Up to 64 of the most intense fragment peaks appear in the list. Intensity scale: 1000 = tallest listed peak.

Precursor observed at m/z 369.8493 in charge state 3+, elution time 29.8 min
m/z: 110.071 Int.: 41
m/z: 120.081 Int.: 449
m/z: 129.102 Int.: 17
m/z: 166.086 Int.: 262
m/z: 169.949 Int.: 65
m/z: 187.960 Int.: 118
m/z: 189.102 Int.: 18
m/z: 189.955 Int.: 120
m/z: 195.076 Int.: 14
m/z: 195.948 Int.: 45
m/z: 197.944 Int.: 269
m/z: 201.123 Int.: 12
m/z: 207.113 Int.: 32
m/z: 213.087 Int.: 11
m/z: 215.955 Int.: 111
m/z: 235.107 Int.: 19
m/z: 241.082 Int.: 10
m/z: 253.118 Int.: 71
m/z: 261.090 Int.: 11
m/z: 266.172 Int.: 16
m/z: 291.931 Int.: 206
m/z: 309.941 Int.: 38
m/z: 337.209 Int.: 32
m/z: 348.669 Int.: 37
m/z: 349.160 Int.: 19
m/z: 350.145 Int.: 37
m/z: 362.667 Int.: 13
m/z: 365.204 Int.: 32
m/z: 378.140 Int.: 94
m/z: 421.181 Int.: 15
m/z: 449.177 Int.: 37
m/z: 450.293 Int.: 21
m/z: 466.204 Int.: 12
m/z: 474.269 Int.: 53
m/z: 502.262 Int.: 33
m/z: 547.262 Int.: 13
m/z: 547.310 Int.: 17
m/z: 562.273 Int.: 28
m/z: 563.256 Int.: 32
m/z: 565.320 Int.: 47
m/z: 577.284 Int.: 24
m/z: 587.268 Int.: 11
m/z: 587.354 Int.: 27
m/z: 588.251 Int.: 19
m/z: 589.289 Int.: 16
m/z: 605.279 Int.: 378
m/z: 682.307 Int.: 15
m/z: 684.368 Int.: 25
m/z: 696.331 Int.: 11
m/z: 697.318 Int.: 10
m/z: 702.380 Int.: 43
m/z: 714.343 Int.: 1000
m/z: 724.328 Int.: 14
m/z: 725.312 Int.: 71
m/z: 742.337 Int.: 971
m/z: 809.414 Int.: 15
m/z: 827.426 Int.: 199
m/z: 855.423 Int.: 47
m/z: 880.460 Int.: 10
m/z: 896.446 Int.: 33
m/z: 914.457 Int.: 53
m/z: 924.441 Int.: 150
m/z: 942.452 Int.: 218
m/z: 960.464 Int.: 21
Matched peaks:
166.09,y1 +F
253.12,y2 +S
241.08,b2 +(pyro)-QE
378.14,b3 +H
449.18,b4 +A
605.28,b5 +R
742.34,b6 +H
855.42,b7 +I
942.45,b8 +S
235.11,y2-18
587.27,b5-18
588.25,b5-17
724.33,b6-18
725.31,b6-17
362.67,b6-18^2
924.44,b8-18
213.09,a2
350.15,a3
421.18,a4
577.28,a5
714.34,a6
827.43,a7
914.46,a8
201.12,int(IS)
365.20,int(HAR)
502.26,int(HARH)
110.07,imm(H)
120.08,imm(F)
Candidates, best first:
#1 (pyro)-QEHARHISF, high
Calculated monoisotopic mass: 1106.5257 Da; Explained intensity: 73%; Bonds covered: 7 of 8; Source protein: Disks large-associated protein 5 (DLGAP5, Q15398); Taxon: Homo sapiens; Observed mass: 1106.526 Da; Residues whose order the peaks leave open: Q1-E2

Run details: The sample comes from Homo sapiens. Conditions of this sample: strain: C8166; material: T cell line cells; treatment: HIV-1 IIIB infection; extract: HLA class I-bound peptides (W6/32 immunoprecipitation). No protease was added before measurement. The peptides were measured on Orbitrap Fusion Lumos.